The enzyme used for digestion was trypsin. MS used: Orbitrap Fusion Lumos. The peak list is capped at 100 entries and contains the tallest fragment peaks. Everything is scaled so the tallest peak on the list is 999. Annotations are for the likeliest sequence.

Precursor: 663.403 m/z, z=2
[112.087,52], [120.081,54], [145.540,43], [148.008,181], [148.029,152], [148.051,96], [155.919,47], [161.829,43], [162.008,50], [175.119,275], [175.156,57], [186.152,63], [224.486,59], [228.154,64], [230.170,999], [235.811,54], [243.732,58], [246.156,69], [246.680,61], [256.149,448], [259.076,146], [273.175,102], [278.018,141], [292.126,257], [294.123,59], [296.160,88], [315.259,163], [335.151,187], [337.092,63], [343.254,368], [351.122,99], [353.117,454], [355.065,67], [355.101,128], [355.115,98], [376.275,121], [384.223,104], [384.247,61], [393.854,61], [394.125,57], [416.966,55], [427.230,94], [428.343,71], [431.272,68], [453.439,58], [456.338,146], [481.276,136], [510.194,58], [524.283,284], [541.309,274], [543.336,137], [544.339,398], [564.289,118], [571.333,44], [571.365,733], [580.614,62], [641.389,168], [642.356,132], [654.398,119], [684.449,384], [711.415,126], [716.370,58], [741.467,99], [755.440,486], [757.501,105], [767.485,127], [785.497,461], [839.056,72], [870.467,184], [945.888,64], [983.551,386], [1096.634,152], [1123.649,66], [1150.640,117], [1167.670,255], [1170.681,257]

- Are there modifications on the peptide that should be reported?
  Yes: a TMT 6/10/11-plex tag on the N-terminus.

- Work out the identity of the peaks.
  immonium R-17 = 112.087 | y1 = 175.119 | tag ion = 230.170 | y2 = 246.156 | internal TPP = 296.160 | a1 = 315.259 | b1 = 343.254 | y4-17 = 427.230 | a2 = 428.343 | b2 = 456.338 | y5-17 = 524.283 | y5 = 541.309 | b3 = 571.365 | y6 = 642.356 | precursor-18(2+) = 654.398 | b4 = 684.449 | y7 = 755.440 | a5 = 757.501 | b5-18 = 767.485 | b5 = 785.497 | y8 = 870.467 | y9 = 983.551

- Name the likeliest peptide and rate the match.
  [TMT6plex]-LLDLTPPTAR (prob. 0.99)

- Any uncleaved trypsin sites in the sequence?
  The peptide contains none.

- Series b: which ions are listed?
  b1, b2, b3, b4 and b5.